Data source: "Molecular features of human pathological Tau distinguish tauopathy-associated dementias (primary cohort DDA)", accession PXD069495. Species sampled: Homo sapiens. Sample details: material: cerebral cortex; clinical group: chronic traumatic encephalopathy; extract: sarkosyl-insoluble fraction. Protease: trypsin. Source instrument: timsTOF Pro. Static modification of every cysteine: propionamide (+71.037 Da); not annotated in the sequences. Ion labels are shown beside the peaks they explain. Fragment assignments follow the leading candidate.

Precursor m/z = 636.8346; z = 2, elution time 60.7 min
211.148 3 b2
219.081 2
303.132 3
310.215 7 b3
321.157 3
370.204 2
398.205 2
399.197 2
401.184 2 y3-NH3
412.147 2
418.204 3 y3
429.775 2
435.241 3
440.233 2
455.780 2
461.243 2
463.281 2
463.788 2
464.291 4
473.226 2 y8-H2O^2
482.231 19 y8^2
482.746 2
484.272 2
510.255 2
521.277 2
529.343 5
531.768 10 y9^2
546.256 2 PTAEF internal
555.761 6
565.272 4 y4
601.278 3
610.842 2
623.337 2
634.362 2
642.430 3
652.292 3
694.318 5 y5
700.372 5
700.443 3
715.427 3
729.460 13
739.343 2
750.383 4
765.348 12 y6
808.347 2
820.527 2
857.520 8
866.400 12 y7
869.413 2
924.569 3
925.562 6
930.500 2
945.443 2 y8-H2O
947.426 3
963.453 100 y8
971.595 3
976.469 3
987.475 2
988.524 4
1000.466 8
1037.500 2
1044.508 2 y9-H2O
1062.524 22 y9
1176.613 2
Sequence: PIVPTAEFQDR (99%)
Mass error: +2.9 ppm
From protein: Glutamate dehydrogenase 1, mitochondrial (GLUD1, P00367)
Protein positions: 486-496
Stretches of unproven order: P1-I2, Q9-R11